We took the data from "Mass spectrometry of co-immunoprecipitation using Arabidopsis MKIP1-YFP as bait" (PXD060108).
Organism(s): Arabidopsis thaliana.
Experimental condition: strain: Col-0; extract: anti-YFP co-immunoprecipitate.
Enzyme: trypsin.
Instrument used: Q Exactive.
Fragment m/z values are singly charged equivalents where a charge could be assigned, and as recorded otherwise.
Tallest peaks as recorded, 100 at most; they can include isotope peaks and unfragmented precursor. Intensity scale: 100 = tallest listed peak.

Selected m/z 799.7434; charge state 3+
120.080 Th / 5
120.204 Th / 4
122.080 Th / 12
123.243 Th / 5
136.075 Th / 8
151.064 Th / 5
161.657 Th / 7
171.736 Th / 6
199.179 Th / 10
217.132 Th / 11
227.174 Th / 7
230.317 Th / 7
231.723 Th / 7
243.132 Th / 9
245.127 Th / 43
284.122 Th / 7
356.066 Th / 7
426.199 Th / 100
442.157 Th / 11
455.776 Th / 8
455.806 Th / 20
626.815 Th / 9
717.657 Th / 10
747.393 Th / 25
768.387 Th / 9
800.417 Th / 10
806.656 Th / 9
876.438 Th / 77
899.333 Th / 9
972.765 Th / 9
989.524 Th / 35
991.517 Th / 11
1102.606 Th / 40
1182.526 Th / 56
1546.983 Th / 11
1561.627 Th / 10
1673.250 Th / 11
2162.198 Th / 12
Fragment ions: 876.44 [y8], 1182.53 [b12], 1102.61 [y10], 989.52 [y9], 747.39 [y7], 442.16 [internal-PNDD], 899.33 [b9]
Sequence: EAGEAPNDDLLGILLESNLGQTK
Estimated confidence: 0.90
Formula: C102H169N27O39; Explained intensity: 39%; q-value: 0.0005; Precursor neutral mass: 2396.208 Da